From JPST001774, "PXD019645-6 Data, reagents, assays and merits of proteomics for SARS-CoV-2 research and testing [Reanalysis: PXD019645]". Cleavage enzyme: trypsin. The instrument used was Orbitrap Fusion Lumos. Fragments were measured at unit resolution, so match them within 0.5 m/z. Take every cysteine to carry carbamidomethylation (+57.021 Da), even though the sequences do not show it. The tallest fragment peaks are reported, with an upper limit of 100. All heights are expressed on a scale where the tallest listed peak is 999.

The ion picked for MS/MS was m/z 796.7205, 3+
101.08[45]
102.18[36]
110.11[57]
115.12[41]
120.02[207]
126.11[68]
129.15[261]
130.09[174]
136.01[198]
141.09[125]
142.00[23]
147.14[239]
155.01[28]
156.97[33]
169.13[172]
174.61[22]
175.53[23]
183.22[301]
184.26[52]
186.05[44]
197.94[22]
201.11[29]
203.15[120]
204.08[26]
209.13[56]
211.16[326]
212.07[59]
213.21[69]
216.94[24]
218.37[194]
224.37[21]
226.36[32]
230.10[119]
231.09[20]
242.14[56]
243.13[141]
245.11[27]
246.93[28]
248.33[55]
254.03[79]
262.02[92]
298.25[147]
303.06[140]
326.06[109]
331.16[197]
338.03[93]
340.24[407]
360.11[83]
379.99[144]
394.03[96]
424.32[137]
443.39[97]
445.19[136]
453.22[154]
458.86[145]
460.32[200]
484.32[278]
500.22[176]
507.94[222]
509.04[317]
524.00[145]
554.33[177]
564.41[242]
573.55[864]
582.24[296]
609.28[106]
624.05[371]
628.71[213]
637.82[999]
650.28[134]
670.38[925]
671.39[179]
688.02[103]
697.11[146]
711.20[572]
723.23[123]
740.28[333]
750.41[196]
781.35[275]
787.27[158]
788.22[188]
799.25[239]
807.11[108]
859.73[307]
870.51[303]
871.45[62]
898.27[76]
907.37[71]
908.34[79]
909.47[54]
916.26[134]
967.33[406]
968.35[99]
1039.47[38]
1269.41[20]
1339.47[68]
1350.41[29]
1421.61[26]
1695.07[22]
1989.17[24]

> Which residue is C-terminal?
Lysine, i.e. K.

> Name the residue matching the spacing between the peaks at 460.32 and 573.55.
The match is leucine or isoleucine (L/I): gap 113.23, residue mass 113.08.

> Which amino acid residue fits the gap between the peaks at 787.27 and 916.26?
The interval measures 128.99 and matches glutamate (E), residue mass 129.04.

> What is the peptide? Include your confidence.
DSYQRHETEQFPAEPLELAK
Certainty: 0.99

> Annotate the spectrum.
147.14 y1, 218.37 y2, 331.16 y3, 460.32 y4, 573.55 y5, 670.38 y6, 799.25 y7, 870.51 y8, 967.33 y9, 484.32 y9++, 203.15 b2, 650.28 b5, 326.06 b5++, 787.27 b6, 916.26 b7, 458.86 b7++, 509.04 b8++, 637.82 b10++, 1421.61 b11, 711.20 b11++, 859.73 b14++, 908.34 b15++, 129.15 y1-H2O, 201.11 y2-NH3, 443.39 y4-NH3, 781.35 y7-H2O, 898.27 b7-H2O, 628.71 b10-H2O++, 338.03 a3, 110.11 immonium H, 120.02 immonium F, 136.01 immonium Y, 671.39 y6 isotope, 871.45 y8 isotope, 968.35 y9 isotope

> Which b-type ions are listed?
b2, b5, b6, b7, b8, b10, b11, b14 and b15.

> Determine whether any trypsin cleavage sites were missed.
n = 1; after R5.